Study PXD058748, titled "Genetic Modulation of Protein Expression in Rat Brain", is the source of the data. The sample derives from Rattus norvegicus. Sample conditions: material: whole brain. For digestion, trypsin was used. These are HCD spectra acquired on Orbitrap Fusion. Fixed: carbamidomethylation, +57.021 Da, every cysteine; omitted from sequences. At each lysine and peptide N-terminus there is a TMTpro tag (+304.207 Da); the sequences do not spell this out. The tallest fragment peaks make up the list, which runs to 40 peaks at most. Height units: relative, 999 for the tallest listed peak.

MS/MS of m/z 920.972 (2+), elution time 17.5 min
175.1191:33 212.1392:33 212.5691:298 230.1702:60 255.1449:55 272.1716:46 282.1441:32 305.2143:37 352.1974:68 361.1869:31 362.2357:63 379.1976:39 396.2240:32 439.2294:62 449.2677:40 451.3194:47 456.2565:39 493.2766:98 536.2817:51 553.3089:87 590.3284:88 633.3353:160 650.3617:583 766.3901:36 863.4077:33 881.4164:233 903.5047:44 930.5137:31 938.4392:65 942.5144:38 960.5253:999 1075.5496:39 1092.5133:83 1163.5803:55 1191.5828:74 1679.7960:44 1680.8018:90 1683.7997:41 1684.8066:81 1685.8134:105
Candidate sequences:
1) GSSTEDGPGVPPPSPR: confident
PTMs: only the fixed ones | Chemical formula: C72[13C]7H126N20[15N]2O28 | Calculated monoisotopic mass: 1839.9287 Da | Explained intensity: 73% | Backbone bonds with an ion: 11 of 15 | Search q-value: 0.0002 | From protein: SH3 and multiple ankyrin repeat domains protein 1 (Shank1, Q9WV48) | Measured neutral mass: 1839.929 Da
Peaks accounted for:
y(1)+	175.12
y(2)-NH3+	255.14
y(2)+	272.17
internal-PPS	282.14
whole tag	305.21
b(1)+	362.24
internal-PPPS	379.20
y(4)-NH3+	439.23
b(2)+	449.27
y(4)+	456.26
y(5)-NH3+	536.28
y(5)+	553.31
y(6)-NH3+	633.34
y(6)+	650.36
b(5)+	766.39
b(6)-H2O+	863.41
b(6)+	881.42
y(9)+	903.50
b(7)+	938.44
y(10)-H2O+	942.51
y(10)+	960.53
y(11)+	1075.55
b(9)+	1092.51
a(10)+	1163.58
b(10)+	1191.58